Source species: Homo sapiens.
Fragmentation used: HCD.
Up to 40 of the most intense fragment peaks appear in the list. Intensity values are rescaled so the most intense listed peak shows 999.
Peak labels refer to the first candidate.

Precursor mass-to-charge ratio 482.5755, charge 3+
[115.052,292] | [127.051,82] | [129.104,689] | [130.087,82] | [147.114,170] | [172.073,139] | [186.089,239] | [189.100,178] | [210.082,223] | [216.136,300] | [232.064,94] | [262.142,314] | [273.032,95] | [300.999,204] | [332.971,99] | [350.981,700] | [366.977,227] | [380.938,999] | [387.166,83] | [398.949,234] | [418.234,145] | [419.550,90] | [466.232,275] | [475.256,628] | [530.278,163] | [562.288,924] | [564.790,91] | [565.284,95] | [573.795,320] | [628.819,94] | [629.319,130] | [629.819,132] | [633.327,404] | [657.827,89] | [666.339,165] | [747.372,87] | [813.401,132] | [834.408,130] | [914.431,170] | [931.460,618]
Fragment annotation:
115.052: b2
129.104: y1-H2O
130.087: y1-NH3
147.114: y1
172.073: b3
186.089: internal GQ
216.136: internal SK
262.142: y2
387.166: b5
418.234: y4
466.232: y10^2
475.256: y5
530.278: y11^2
562.288: y6
564.790: y12-H2O^2
565.284: y12-NH3^2
573.795: y12^2
628.819: y13-H2O^2
629.319: y13-NH3^2
629.819: y13-NH3^2 M+1
633.327: y7
657.827: y14-NH3^2
666.339: y14^2
747.372: y8
813.401: b9
834.408: y9
914.431: y10-NH3
931.460: y10
Peptide call: GGGQSKPSNASGGVDK - 99%
PTMs: none; Formula: C57H96N20O24; Precursor mass error: +9.7 ppm; Explained intensity: 69%; Cleavages seen: 13 of 15; Protein: SNF-related serine/threonine-protein kinase (SNRK, Q9NRH2); Species: Homo sapiens; Measured neutral mass: 1444.705 Da